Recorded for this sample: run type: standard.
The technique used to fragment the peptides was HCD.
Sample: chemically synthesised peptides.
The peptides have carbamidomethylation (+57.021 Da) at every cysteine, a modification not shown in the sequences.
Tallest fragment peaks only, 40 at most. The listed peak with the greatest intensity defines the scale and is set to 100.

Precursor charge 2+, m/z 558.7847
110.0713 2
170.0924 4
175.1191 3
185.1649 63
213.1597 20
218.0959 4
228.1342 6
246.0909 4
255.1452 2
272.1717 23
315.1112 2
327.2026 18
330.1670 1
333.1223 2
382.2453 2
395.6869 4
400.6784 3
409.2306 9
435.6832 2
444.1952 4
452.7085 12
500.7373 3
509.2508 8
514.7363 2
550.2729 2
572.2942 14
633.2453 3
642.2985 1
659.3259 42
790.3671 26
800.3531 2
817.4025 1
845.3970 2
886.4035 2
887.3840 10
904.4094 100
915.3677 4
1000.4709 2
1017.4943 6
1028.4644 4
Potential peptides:
  VINMSYHPR | 99%
Modifications: none
Molecular formula: C49H77N15O13S
Monoisotopic mass: 1115.5546 Da
Error: +0.2 ppm
Matched intensity: 94%
Observed mass: 1115.555 Da
Peak assignments:
110.0713 2 imm(H)
170.0924 4 ?
175.1191 3 y1
185.1649 63 a2
213.1597 20 b2
218.0959 4 internal NM-CO
228.1342 6 internal IN
246.0909 4 internal NM
255.1452 2 y2-NH3
272.1717 23 y2
315.1112 2 internal NMS-H2O
327.2026 18 b3
330.1670 1 y5++
333.1223 2 internal NMS
382.2453 2 ?
395.6869 4 y6++
400.6784 3 ?
409.2306 9 y3
435.6832 2 ?
444.1952 4 y7-NH3++
452.7085 12 y7++
500.7373 3 y8-NH3++
509.2508 8 y8++
514.7363 2 ?
550.2729 2 prec-NH3++
572.2942 14 y4
633.2453 3 ?
642.2985 1 y5-NH3
659.3259 42 y5
790.3671 26 y6
800.3531 2 ?
817.4025 1 a7
845.3970 2 b7
886.4035 2 y7-H2O
887.3840 10 y7-NH3
904.4094 100 y7
915.3677 4 ?
1000.4709 2 y8-NH3
1017.4943 6 y8
1028.4644 4 ?